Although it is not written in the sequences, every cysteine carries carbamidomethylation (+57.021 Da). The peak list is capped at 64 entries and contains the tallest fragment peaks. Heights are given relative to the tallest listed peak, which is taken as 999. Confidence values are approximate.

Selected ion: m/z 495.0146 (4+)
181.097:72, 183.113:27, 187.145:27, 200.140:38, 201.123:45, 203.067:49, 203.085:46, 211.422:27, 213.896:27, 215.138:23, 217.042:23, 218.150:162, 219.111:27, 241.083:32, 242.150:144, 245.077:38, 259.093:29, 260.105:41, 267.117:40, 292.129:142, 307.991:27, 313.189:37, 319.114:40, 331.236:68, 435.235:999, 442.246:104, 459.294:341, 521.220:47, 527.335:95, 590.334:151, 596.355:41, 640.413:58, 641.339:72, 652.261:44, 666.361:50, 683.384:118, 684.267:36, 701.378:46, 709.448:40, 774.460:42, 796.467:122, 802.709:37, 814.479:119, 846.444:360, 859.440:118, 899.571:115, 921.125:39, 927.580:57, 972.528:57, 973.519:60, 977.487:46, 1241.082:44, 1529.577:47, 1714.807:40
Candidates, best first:
#1 RKLELSSISDEEMGALAK: high
Formula: C83H145N23O30S
Theoretical neutral mass: 1976.0248 Da
Precursor error: +2.2 ppm
Bond coverage: 7 of 17
Taxon: Leishmania mexicana
Precursor neutral mass: 1976.029 Da
Order taken from the database: R1-E4, I8-E12, G14-A15, A17-K18
Matched peaks: [(218.150, "y2"), (331.236, "y3"), (459.294, "y5"), (590.334, "y6"), (527.335, "b4"), (640.413, "b5"), (814.479, "b7"), (200.140, "y2-H2O"), (201.123, "y2-NH3"), (709.448, "b6-H2O"), (796.467, "b7-H2O"), (242.150, "GAL internal"), (260.105, "MGA internal"), (313.189, "GALA internal")]

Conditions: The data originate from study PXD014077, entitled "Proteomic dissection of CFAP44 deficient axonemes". Derived from Leishmania mexicana MHOM/GT/2001/U1103. Experimental condition: strain: MHOM/GT/2001/U1103 Cas9 T7; material: flagellar skeletons (axonemes) of promastigotes; genotype: parental (Cas9 T7); extract: detergent- and salt-insoluble flagellar skeleton fraction. enzyme=trypsin. These are HCD spectra acquired on Q Exactive.